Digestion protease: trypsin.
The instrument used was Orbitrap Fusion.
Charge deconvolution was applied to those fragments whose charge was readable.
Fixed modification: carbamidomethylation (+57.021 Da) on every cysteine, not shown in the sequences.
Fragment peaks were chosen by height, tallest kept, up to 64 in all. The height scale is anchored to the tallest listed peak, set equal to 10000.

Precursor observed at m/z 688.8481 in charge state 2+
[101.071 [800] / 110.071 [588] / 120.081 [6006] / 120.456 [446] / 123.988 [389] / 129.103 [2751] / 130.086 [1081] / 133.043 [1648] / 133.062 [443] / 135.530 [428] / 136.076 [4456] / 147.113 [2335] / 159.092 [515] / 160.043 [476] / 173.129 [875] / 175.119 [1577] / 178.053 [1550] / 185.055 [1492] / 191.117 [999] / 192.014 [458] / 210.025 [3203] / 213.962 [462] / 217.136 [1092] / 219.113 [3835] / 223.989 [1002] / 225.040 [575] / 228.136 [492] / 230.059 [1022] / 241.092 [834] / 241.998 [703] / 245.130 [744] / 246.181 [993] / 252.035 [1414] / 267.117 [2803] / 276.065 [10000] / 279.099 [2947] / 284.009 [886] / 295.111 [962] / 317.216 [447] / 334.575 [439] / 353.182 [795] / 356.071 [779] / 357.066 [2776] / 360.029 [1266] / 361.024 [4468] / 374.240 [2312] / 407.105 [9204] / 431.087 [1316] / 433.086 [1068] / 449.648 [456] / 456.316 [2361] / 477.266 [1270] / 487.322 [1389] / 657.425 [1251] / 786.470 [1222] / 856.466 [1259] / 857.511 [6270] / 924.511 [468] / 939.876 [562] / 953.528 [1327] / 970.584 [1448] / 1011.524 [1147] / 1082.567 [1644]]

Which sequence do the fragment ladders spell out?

Neutral precursor mass: 1375.682 Da, from m/z 688.8481 at charge 2+.

y ladder from the C-terminus, baseline water + proton = 19.018:
y1 147.113: +128.095 = K
y2 246.181: +99.068 = V
y3 317.216: +71.035 = A
y4 374.240: +57.024 = G
y5 487.322: +113.082 = L/I
y7 657.425: +170.103 = a gap (could be A + V, or G + L/I, in either order)
y8 786.470: +129.045 = E
y9 857.511: +71.041 = A
y10 970.584: +113.073 = L/I
Step from the last y ion to MH+: 406.10 = unidentified residues

Stepping through the b ions from the N-terminus, beginning from a proton (1.007):
b2 276.065: +275.058 = a gap (could be C(+57.02) + D, in either order)
b3 407.105: +131.040 = M

What the steps support is {275.058}MLAE{170.103}LGAVK; they leave the rest open. Any L could be I.

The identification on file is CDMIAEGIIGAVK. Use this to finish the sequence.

275.058: C[Carbamidomethyl]D, 275.058 by calculation
170.103: GI, 170.106 by calculation
Calculated mass 1375.684 Da; observed 1375.682 Da.

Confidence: secure, 99%
Peak assignments:
y1: 147.113
y2: 246.181
y3: 317.216
y4: 374.240
y5: 487.322
y7: 657.425
y8: 786.470
y9: 857.511
y10: 970.584
b2: 276.065
b3: 407.105
y1-18: 129.103
y1-17: 130.086
a1: 133.043